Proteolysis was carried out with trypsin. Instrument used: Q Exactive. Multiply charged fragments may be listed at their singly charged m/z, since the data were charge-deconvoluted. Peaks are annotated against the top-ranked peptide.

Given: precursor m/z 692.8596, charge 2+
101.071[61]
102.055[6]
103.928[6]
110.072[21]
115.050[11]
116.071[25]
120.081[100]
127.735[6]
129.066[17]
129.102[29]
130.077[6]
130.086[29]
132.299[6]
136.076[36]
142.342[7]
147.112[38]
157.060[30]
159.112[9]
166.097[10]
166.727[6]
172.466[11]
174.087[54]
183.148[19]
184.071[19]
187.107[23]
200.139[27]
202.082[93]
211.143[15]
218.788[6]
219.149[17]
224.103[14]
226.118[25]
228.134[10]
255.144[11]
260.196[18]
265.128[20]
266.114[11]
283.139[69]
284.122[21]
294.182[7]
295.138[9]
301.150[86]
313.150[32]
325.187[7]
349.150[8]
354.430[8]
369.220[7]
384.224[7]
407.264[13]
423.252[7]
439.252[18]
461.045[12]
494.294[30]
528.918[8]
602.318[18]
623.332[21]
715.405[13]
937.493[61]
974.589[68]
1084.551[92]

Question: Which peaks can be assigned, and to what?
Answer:
imm E	102.055
imm F	120.081
y1-H2O	129.102
y1-NH3	130.086
y1	147.112
int(SV-CO)	159.112
a2	174.087
b2-H2O	184.071
int(SV)	187.107
int(NI-CO)	200.139
b2	202.082
int(NI)	228.134
y2	260.196
b3-H2O	283.139
b3-NH3	284.122
b3	301.150
int(FSN)	349.150
y3	407.264
y4	494.294
y5	623.332
y8	937.493

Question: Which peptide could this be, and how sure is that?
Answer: NSVFSNIESFIK - 0.99